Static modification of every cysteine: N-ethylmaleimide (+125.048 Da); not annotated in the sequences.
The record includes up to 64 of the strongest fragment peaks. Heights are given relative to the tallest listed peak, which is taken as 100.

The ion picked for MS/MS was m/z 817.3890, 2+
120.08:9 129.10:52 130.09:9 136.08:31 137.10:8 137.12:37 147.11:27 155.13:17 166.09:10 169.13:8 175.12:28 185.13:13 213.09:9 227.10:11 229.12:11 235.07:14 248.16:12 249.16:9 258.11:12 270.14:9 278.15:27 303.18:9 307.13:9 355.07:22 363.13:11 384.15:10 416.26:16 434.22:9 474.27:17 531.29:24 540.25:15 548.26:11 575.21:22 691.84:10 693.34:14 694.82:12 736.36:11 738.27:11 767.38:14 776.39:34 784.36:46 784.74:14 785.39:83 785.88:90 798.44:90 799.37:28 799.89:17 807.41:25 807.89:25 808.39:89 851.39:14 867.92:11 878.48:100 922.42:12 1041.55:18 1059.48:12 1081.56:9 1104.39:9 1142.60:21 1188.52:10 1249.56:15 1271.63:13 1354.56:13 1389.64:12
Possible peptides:
#1 M(ox)SQETYPHIDIQR (99%)
Theoretical neutral mass: 1632.7566 Da | Precursor error: +4.2 ppm | Explained intensity: 41% | Backbone bonds with an ion: 9 of 12 | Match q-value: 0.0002 | Organism: Drosophila melanogaster | Observed mass: 1632.763 Da
Fragment ions: {"175.12": "y1+", "303.18": "y2+", "416.26": "y3+", "531.29": "y4+", "878.48": "y7+", "1041.55": "y8+", "1142.60": "y9+", "1271.63": "y10+", "235.07": "b2+", "363.13": "b3+", "691.84": "y11-NH3++", "575.21": "b5-H2O+", "738.27": "b6-H2O+", "785.39": "p-CH4SO++", "808.39": "p-H2O++", "136.08": "Y immonium", "785.88": "p-CH4SO++ 13C"}

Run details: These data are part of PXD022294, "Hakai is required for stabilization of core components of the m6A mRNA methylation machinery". Sample organism: Drosophila melanogaster. Sample details: strain: S2R+; material: cells; silac mix: Hakai knockdown (heavy) vs lacZ control knockdown (light), forward. Proteins were subjected to digestion with trypsin. Which instrument and fragmentation? Q Exactive Plus and HCD.